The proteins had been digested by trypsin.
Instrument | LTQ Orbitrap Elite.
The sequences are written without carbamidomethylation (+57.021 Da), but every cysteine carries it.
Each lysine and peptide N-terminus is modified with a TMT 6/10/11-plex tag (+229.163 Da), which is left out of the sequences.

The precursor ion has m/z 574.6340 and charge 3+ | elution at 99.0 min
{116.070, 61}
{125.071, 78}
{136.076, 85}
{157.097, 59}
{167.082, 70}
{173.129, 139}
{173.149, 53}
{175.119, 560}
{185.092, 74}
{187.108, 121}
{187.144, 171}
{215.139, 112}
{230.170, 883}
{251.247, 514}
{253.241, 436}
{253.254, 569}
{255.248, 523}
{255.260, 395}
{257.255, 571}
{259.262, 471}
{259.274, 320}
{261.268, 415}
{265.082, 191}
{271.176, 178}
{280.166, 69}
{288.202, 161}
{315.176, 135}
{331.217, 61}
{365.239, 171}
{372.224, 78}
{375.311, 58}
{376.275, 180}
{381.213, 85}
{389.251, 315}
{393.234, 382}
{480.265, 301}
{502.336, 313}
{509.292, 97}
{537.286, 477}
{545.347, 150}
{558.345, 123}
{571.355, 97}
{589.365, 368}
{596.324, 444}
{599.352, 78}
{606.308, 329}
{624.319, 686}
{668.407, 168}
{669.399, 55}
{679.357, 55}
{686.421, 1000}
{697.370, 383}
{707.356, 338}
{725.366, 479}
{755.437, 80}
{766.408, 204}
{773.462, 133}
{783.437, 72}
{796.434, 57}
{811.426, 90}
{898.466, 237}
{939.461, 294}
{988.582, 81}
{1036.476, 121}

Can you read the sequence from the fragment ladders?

The precursor's neutral mass is 1720.880 Da, given m/z 574.6340 and charge 3+.

y series, read from the C-terminus, starting from water plus a proton (19.018):
y1 175.119: +156.101 = R
y2 288.202: +113.083 = L/I
y3 389.251: +101.049 = T
y4 502.336: +113.085 = L/I
y5 589.365: +87.029 = S
y6 686.421: +97.056 = P
y7 783.437: +97.016 = N(-17.03)
y8 898.466: +115.029 = D
The last y ion falls 823.42 short of MH+, which corresponds to unidentified residues

b series | from N-terminus | start H+ (1.007):
b1 393.234: +392.227 = Y with the terminal +229.16
b2 480.265: +87.031 = S
b3 537.286: +57.021 = G
b4 624.319: +87.033 = S
b5 725.366: +101.047 = T
b7 939.461: +214.095 = perhaps D + V (order unknown)
b8 1036.476: +97.015 = N(-17.03)

Given the precursor mass, the b ion at 725.366 and the y ion at 898.466 break bonds that are 99.06 apart: V

Matched peptide: YSGSTVDN(-nh3)PSLTIR. Calculated mass: 1720.883 Da. Telling L from I takes more than these masses.

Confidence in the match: highly likely, 90%
Assignments: immonium Y = 136.076, internal-PS-CO = 157.097, internal-PS-H2O = 167.082, y1 = 175.119, internal-PS = 185.092, internal-LT-CO = 187.144, internal-LT = 215.139, tag ion = 230.170, y2-NH3 = 271.176, y2 = 288.202, a1 = 365.239, y3-NH3 = 372.224, y3 = 389.251, b1 = 393.234, b2 = 480.265, y4 = 502.336, a3 = 509.292, b3 = 537.286, y5-H2O = 571.355, y5 = 589.365, a4 = 596.324, b4-H2O = 606.308, b4 = 624.319, y6-H2O = 668.407, y6-NH3 = 669.399, y6 = 686.421, a5 = 697.370, b5-H2O = 707.356, b5 = 725.366, y7-NH3 = 766.408, y7 = 783.437, y8 = 898.466, b7 = 939.461, b8 = 1036.476